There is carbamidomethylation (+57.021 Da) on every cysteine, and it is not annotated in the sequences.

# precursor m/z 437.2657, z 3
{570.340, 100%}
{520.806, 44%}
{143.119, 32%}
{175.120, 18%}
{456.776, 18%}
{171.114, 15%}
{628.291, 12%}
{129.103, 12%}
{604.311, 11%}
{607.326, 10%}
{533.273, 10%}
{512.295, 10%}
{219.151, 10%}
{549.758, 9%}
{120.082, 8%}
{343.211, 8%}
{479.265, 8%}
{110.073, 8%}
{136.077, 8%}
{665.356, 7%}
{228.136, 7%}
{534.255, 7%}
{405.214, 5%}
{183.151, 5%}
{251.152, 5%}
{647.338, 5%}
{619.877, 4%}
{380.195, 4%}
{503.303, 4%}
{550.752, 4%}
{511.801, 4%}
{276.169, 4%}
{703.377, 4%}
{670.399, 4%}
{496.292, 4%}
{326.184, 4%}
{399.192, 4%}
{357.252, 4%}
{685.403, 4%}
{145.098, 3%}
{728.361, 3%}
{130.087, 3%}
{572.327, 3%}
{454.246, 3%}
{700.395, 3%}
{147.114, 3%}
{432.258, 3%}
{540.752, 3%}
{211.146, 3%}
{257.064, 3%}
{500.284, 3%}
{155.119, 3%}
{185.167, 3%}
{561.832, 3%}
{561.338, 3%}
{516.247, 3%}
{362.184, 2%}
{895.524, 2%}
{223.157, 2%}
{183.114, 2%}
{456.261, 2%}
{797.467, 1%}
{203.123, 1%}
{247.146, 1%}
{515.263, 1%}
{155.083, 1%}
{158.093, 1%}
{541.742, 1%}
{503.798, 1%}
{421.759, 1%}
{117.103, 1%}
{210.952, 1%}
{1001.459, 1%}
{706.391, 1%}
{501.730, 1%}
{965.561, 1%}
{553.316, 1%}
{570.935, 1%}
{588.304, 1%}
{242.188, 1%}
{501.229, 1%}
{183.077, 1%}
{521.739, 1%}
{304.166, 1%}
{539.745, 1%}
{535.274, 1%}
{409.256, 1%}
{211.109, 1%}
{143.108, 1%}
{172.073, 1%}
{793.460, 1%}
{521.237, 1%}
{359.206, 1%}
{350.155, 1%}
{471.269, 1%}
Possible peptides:
#1 AVVQARLTQPAR (prob. 0.99)
Modified residues: none; Formula: C56H100N20O16; Matched intensity: 52%; Protein: Nuclear pore membrane glycoprotein 210 (NUP210, Q8TEM1); Location: 80-91; Taxon: Homo sapiens; Residues the ladder does not order: A5-R6, L7-T8, P10-A11
Interpreted peaks: {"y10++": 570.340, "y9++": 520.806, "a2+": 143.119, "y1+": 175.120, "y8++": 456.776, "b2+": 171.114, "y9-NH3++": 512.295, "y3+": 343.211, "int VQ": 228.136, "y11++": 619.877, "y9-H2O++": 511.801, "y3-NH3+": 326.184, "y6+": 685.403, "y4-NH3+": 454.246, "y10-NH3++": 561.832, "y10-H2O++": 561.338, "y8-NH3+": 895.524, "y1-NH3+": 158.093, "a3+": 242.188, "y4+": 471.269}

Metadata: The specimen is from Homo sapiens. Protease used: trypsin. Fragmentation used: HCD.